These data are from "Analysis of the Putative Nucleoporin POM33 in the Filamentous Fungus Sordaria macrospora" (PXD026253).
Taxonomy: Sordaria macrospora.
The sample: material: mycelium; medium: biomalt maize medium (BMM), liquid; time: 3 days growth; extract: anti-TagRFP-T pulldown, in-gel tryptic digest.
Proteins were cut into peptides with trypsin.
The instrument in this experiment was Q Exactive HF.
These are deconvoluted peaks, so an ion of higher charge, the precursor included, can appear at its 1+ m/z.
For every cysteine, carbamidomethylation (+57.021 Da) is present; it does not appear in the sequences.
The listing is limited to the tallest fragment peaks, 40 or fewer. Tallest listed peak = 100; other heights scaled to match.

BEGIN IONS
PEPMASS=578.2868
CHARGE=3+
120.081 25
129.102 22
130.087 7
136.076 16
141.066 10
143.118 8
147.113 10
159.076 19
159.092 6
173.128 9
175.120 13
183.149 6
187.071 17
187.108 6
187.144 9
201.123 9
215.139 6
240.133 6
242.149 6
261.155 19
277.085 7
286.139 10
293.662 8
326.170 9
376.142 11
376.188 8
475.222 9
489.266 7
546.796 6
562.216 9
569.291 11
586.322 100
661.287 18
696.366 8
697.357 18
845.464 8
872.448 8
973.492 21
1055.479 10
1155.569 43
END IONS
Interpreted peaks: y1-H2O (129.102) | y1-NH3 (130.087) | y1 (147.113) | a2 (159.076) | VT-CO internal (173.128) | b2 (187.071) | VT internal (201.123) | y2 (261.155) | EM(ox) internal (277.085) | b3 (286.139) | y5^2 (293.662) | PLD internal (326.170) | VEM(ox)V internal (475.222) | y4 (489.266) | b5 (562.216) | y5-NH3 (569.291) | y5 (586.322) | b6 (661.287) | y6-H2O (696.366) | y6-NH3 (697.357) | y8 (872.448) | y9 (973.492)
First choice: GEVEM(ox)VVTSAQPLDNK
ID confidence: 99%
PTMs: oxidation on M5; Calculated mass: 1731.8349 Da; Precursor error: +2.1 ppm; Intensity explained: 64%; Cleavages seen: 10 of 15; Stretches of unproven order: G1-E2, E4-M5, S9-Q11, L13-D14